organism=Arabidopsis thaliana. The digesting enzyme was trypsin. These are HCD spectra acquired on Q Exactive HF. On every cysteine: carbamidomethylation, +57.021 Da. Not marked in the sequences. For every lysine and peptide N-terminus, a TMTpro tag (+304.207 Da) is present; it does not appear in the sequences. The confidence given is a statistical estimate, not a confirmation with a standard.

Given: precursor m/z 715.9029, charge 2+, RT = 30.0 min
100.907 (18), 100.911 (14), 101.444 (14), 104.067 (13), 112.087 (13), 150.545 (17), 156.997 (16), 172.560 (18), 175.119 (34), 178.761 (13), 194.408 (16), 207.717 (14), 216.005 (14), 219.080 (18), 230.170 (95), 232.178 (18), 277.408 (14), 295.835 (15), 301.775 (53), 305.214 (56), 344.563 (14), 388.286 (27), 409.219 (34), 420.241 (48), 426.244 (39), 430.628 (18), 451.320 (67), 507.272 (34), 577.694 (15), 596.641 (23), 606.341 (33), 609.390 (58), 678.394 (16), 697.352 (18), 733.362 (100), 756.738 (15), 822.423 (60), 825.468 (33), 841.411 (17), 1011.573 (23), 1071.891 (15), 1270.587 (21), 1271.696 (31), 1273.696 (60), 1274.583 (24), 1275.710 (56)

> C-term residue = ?
The residue is lysine (K).

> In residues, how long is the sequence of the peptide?
Peptide length = 8 residues.

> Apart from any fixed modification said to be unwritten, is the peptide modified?
The answer is no.

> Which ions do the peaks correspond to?
451.320 -> y1, 609.390 -> y3, 825.468 -> y5, 1011.573 -> y7, 420.241 -> b1, 507.272 -> b2, 606.341 -> b3, 822.423 -> b5, 305.214 -> tag ion

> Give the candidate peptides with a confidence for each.
DSVTDSAK (0.95)

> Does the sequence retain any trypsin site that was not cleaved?
Zero missed sites.

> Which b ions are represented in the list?
b1, b2, b3 and b5.

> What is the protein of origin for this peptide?
GrpE protein homolog 2, mitochondrial (Mge2, Q8LB47), residues 107 to 114; it is shared, with other genes numbering 2.